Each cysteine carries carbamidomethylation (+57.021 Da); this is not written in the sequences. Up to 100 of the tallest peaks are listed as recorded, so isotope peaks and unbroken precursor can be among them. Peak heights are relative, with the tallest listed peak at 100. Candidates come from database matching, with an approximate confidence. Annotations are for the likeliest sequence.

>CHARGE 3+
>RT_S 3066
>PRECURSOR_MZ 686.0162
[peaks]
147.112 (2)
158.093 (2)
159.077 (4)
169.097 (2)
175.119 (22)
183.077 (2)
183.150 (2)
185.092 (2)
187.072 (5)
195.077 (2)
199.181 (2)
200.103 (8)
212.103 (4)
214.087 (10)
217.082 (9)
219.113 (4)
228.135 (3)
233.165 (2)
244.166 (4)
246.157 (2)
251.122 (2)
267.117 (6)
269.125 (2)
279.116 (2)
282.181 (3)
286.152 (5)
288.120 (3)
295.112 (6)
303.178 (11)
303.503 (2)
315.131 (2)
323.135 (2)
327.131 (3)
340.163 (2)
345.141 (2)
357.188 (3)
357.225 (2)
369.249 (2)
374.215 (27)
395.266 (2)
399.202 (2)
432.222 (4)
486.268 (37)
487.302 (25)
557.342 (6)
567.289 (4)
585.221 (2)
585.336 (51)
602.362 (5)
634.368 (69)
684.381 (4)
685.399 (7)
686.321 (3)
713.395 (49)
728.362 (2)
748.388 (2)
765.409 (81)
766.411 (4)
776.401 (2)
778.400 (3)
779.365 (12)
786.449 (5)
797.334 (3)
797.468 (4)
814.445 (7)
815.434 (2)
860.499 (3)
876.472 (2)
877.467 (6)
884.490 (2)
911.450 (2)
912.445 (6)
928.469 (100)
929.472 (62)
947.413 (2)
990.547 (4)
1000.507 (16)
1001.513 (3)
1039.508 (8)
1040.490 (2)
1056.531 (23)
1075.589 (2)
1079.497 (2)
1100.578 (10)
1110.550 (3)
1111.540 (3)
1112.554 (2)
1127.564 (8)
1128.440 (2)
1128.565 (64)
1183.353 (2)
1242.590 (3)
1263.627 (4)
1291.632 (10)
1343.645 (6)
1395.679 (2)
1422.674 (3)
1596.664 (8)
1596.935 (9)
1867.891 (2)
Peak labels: 175.119 y1; 303.178 y2; 374.215 y3; 487.302 y4; 634.368 y5; 765.409 y6; 928.469 y7; 1056.531 y8; 1127.564 y9; 1242.590 y10; 1343.645 y11; 357.225 b3; 486.268 b4; 585.336 b5; 713.395 b6; 814.445 b7; 1000.507 b9; 1128.565 b10; 1291.632 b11; 1422.674 b12; 158.093 y1-NH3; 286.152 y2-NH3; 357.188 y3-NH3; 748.388 y6-NH3; 1039.508 y8-NH3; 911.450 b8-H2O; 912.445 b8-NH3; 1110.550 b10-H2O; 557.342 a5; 685.399 a6; 786.449 a7; 1100.578 a10; 1263.627 a11; 159.077 int(DA-CO); 187.072 int(DA); 200.103 int(AQ); 217.082 int(TD); 228.135 int(VQ); 251.122 int(MF-CO); 267.117 int(YM-CO); 279.116 int(MF); 288.120 int(TDA); 295.112 int(YM); 315.131 int(DAQ); 327.131 int(QTD-H2O); 345.141 int(QTD); 766.411 y6 isotope; 929.472 y7 isotope; 1001.513 b9 isotope
Likeliest peptide: RVTEVQTDAQYMFLAQR (99%)
Mods: none; Molecular formula: C89H142N26O28S; Calculated mass: 2055.0208 Da; Precursor error: +2.9 ppm; Backbone bonds with an ion: 14 of 16; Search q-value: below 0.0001; Protein: Spectrin beta chain (A0A3Q0KNV9); Order taken from the database: R1-T3

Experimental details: Material from Schistosoma mansoni was analysed. Recorded for this sample: material: esophageal fragment; time: adult, 45 days after mouse infection. The peptides result from digestion with trypsin.